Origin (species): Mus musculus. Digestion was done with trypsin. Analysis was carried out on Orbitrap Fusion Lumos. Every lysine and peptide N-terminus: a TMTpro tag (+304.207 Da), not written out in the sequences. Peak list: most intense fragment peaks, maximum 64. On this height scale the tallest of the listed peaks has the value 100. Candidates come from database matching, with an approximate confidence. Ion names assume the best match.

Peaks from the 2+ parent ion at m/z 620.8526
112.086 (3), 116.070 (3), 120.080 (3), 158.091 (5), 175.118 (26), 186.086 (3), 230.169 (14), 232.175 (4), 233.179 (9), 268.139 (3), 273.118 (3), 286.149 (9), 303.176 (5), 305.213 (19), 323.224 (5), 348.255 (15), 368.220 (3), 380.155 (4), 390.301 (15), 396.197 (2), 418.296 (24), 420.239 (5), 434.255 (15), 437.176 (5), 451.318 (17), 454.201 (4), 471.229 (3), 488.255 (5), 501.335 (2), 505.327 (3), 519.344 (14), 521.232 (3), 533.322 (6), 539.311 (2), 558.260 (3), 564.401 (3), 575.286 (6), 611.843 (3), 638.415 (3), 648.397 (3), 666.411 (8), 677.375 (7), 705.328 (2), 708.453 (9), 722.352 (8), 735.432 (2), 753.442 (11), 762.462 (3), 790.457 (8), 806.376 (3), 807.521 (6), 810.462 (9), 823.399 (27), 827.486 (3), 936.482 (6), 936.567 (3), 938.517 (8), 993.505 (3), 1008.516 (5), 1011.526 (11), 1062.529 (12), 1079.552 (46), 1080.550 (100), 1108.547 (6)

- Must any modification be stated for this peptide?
  No, nothing to report.

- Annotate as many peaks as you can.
  112.09 = imm R-NH3 | 120.08 = imm F | 158.09 = y1-NH3+ | 175.12 = y1+ | 273.12 = internal-SGQ | 286.15 = y2-NH3+ | 303.18 = y2+ | 305.21 = whole tag | 390.30 = a1+ | 418.30 = b1+ | 471.23 = y4-NH3+ | 488.26 = y4+ | 501.34 = b2-H2O+ | 519.34 = b2+ | 558.26 = y5-NH3+ | 575.29 = y5+ | 611.84 = precursor-H2O++ | 638.42 = a3+ | 648.40 = b3-H2O+ | 666.41 = b3+ | 705.33 = y6-NH3+ | 722.35 = y6+ | 735.43 = b4-H2O+ | 753.44 = b4+ | 806.38 = y7-NH3+ | 810.46 = b5+ | 823.40 = y7+ | 938.52 = b6+

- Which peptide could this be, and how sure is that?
  ITFSGQQR
Conf.: high
Other possibilities: none found

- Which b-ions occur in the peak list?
  b1, b2, b3, b4, b5 and b6.

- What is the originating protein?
  Sortilin-related receptor (Sorl1, O88307), residues 946 to 953.

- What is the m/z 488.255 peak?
  The peak at m/z 488.255 comes from y4+, that is, the last 4 residues (GQQR), charge 1+.